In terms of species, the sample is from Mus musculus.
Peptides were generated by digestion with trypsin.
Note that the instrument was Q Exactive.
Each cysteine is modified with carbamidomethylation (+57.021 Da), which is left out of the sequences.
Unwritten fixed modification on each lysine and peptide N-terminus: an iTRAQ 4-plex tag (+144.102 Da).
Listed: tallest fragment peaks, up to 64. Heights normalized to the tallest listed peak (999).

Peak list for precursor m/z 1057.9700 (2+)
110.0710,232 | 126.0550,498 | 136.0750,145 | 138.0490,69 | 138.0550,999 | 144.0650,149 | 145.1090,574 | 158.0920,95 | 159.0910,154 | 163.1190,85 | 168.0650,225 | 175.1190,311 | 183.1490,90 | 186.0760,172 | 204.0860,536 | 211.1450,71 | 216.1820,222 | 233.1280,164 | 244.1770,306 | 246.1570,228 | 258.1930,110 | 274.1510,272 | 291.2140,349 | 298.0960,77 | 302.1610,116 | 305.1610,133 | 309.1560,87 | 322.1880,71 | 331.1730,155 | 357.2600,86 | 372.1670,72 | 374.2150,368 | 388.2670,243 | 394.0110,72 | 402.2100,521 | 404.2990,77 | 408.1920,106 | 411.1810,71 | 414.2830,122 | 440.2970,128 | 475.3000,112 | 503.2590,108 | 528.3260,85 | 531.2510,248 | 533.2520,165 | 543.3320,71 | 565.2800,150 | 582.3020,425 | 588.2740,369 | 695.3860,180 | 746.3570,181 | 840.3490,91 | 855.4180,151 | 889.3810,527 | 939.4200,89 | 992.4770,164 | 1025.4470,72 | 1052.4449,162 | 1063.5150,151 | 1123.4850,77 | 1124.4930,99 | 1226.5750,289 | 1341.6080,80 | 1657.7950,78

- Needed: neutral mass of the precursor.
  A neutral mass of 2113.925 Da follows from (m/z − 1.00728) × 2.

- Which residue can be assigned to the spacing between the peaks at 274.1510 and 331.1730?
  Observed difference: 57.0220. Matching residue: glycine (G). Residue mass: 57.0215.

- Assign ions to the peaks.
  145.11 cleaved tag
889.38 b7
402.21 b3
582.30 y4
588.27 b5
374.22 a3
175.12 y1
1226.58 y9
274.15 b1
531.25 b4
110.07 immonium H
246.16 a1
695.39 y5
992.48 y7
1052.44 b8
331.17 b2
159.09 immonium W
855.42 y6
1063.52 y8
565.28 y4-NH3
136.08 immonium Y
305.16 y2-NH3
503.26 a4
408.19 internal-PYF
1124.49 b9 iso1
158.09 y1-NH3
183.15 internal-LP-CO
1341.61 y10
298.10 internal-HC
1123.49 b9
372.17 internal-YAH
411.18 internal-HCL
322.19 y2
211.15 internal-LP

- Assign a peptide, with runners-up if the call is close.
  EGAEGWDYAHCLPYFR (0.90)

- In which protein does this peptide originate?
  Choline dehydrogenase, mitochondrial (Chdh, Q8BJ64), residues 155 to 170.

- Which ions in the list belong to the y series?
  y1, y2, y4, y5, y6, y7, y8, y9 and y10.